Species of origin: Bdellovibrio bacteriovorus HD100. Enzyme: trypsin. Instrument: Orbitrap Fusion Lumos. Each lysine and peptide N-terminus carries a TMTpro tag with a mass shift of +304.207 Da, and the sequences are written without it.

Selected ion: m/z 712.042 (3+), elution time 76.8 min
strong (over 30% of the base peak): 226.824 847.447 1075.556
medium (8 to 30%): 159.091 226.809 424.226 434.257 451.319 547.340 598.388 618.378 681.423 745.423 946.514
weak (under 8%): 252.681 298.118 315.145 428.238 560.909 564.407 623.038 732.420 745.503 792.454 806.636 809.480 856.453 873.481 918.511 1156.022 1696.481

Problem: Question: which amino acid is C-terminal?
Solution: Lysine, i.e. K.

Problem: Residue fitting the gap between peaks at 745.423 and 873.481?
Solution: Subtraction gives 128.058, which matches the residue mass of glutamine (Q) (128.059).

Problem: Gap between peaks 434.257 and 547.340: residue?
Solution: The interval measures 113.083 and matches leucine or isoleucine (L/I), residue mass 113.084.

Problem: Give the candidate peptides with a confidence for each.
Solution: ELANDVEWQM[+15.9949]FK
Reliability: 99%

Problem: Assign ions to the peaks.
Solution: 159.091: imm W, 315.145: WQ internal, 434.257: b1+, 451.319: y1+, 547.340: b2+, 598.388: y2+, 618.378: b3+, 681.423: y3-CH4SO+, 732.420: b4+, 745.423: y3+, 809.480: y4-CH4SO+, 847.447: b5+, 856.453: y4-NH3+, 873.481: y4+, 946.514: b6+, 1075.556: b7+

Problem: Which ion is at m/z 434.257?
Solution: What appears at m/z 434.257 is b1+, namely the first residue (E), charge 1+.

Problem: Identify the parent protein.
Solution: Alpha-beta hydrolase superfamily protein (Bd0201, Q6MR93), residues 118 to 129.